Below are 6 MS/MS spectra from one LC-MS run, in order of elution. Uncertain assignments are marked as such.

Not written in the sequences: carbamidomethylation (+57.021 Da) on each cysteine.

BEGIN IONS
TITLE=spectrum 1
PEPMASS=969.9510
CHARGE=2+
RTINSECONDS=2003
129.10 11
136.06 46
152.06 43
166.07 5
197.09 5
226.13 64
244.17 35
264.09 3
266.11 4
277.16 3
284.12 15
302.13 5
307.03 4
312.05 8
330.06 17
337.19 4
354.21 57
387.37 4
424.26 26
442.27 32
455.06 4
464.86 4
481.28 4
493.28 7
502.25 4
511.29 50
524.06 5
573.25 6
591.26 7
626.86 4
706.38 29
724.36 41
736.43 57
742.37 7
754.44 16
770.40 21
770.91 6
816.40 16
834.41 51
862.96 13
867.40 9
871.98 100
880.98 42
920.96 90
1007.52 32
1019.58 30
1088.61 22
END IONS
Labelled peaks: y2+ (244.17), y4+ (442.27), y7+ (834.41), b3+ (302.13), y1-H2O+ (129.10), y4-H2O+ (424.26), y5-H3PO4+ (511.29), y5-H2O+ (591.26), y7-H3PO4+ (736.43), y7-H2O+ (816.40), y9-NH3++ (502.25), y10-H3PO4+ (1019.58), y14-H3PO4++ (770.40), b2-H2O+ (197.09), b3-H2O+ (284.12), b7-H3PO4+ (724.36), b10-H3PO4+ (1007.52), prec-H3PO4++ (920.96), internal-PQK (354.21)
Best match: (+42.01)-ATSPQKS(+79.97)PSVPKS(+79.97)PTPK
Estimated confidence: very likely, 85%
Alternative assignments: another sequence or form [long shot, 15%]
Molecular formula: C78H133N21O32P2
Species: Homo sapiens

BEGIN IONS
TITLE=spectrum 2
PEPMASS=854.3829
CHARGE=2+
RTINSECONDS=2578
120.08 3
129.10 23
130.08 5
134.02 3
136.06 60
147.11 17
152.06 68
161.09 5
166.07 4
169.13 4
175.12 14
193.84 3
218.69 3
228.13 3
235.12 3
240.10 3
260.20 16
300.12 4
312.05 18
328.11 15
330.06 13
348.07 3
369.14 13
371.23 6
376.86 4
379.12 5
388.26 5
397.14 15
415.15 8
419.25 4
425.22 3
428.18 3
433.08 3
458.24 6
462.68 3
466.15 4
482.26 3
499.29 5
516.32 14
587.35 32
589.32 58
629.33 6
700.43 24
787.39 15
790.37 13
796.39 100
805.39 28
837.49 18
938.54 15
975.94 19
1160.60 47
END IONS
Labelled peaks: y1+ (147.11), y2+ (260.20), y3+ (388.26), y4+ (516.32), y5+ (587.35), y6+ (700.43), y7+ (837.49), y7++ (419.25), y8+ (938.54), b3+ (328.11), b4+ (415.15), y1-H2O+ (129.10), y1-NH3+ (130.08), y3-NH3+ (371.23), y4-NH3+ (499.29), b4-H2O+ (397.14), a3+ (300.12), prec-H3PO4++ (805.39)
Best match: (-17.03)-QDTSSS(+79.97)TTHLAQQLK
Estimated confidence: toss-up, 40%
Alternative assignments: (-17.03)-QDTSS(+79.97)STTHLAQQLK [long shot, 25%]; (-17.03)-QDTSSST(+79.97)THLAQQLK [long shot, 20%]; (-17.03)-QDTS(+79.97)SSTTHLAQQLK [long shot, 10%]
Too few site-determining ions to place the modification firmly.
Species: Homo sapiens

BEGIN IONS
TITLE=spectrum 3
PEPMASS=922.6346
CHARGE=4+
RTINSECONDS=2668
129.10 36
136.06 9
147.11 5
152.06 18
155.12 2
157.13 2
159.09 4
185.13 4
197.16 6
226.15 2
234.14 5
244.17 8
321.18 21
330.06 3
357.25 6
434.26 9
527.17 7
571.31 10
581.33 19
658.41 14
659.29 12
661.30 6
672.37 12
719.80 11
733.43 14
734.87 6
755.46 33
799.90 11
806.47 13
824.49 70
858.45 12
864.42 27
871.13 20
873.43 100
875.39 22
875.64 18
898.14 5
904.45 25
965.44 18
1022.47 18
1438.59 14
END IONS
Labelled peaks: y1+ (147.11), y2+ (234.14), y3+ (321.18), y4+ (434.26), y6+ (672.37), y7+ (858.45), y12++ (659.29), b14++ (799.90), b15++ (864.42), b17++ (965.44), b18++ (1022.47), y1-H2O+ (129.10), prec-H3PO4++++ (898.14), immonium W (159.09)
Best match: KIALESEGRPEEQMESDNCS(+79.97)GGDDDWTHLSSK
Estimated confidence: very likely, 90%
Alternative assignments: none in contention
Molecular formula: C146H228N43O63PS2
Species: Homo sapiens

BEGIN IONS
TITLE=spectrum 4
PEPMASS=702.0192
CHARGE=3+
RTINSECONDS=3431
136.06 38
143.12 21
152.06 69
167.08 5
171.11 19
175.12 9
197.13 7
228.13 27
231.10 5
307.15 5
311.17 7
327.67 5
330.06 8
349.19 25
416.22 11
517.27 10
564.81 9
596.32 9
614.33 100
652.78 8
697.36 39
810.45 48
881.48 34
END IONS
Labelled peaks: y1+ (175.12), y4+ (416.22), y5+ (517.27), y6+ (614.33), b2+ (171.11), b3+ (228.13), y6-H2O+ (596.32), y7-H3PO4+ (697.36), y7-H3PO4++ (349.19), y8-H3PO4+ (810.45), y9-H3PO4+ (881.48), a2+ (143.12), internal-TE (231.10)
Best match: GLGLGANLTEAQALT(+79.97)PTGPSR
Estimated confidence: very likely, 90%
Alternative assignments: none in contention
Molecular formula: C86H147N26O33P
Species: Homo sapiens

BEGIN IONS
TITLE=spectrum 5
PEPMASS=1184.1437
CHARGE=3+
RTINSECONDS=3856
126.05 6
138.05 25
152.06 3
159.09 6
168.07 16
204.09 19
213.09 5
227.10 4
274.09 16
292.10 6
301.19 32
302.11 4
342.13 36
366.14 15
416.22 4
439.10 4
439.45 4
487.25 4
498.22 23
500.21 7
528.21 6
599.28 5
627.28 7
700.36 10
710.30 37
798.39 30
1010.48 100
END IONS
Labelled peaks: y3+ (301.19), y4+ (416.22), y5+ (487.25), y8+ (798.39), y10+ (1010.48), internal-DP (213.09), internal-EP (227.10), internal-DW (302.11), internal-PED (342.13), internal-PVDAD (498.22), internal-PEDW (528.21), internal-PEDWV (627.28), immonium W (159.09)
Best match: TDPAS(+79.97)LETGQDSEDDSGEPEDWVPDPVDADPGK
Estimated confidence: long shot, 15%
Alternative assignments: TDPASLETGQDS(+79.97)EDDSGEPEDWVPDPVDADPGK [long shot, 10%]; TDPASLETGQDSEDDS(+79.97)GEPEDWVPDPVDADPGK [long shot, 10%]; TDPASLET(+79.97)GQDSEDDSGEPEDWVPDPVDADPGK [long shot, 10%]; another sequence or form [toss-up, 55%]
Too few site-determining ions to place the modification firmly.

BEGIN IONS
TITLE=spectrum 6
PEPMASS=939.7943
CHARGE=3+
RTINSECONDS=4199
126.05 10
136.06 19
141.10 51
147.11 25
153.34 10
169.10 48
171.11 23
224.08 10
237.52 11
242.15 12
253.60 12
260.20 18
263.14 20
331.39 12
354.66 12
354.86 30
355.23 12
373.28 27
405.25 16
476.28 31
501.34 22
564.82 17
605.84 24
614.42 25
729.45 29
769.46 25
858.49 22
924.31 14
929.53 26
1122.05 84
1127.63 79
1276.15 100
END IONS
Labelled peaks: y1+ (147.11), y2+ (260.20), y3+ (373.28), y4+ (501.34), y5+ (614.42), y6+ (729.45), y7+ (858.49), y8+ (929.53), y10+ (1127.63), b2+ (169.10), b5+ (476.28), b8+ (769.46), y11-H3PO4++ (605.84), y23-H3PO4++ (1276.15), a2+ (141.10), internal-IQ (242.15), internal-VY (263.14), internal-IQL (355.23), internal-PPPL (405.25)
Best match: APPPLPPVYSMETET(+79.97)PTAEDIQLLK
Estimated confidence: very likely, 90%
Alternative assignments: none in contention
Molecular formula: C124H198N27O43PS
Species: Homo sapiens

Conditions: The sample originates from Homo sapiens. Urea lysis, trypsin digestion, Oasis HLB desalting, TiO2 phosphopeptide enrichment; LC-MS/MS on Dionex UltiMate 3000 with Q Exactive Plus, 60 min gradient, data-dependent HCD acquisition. Experimental condition: material: cancer cell line. Digestion of the proteins employed trypsin. The instrument used was Q Exactive Plus.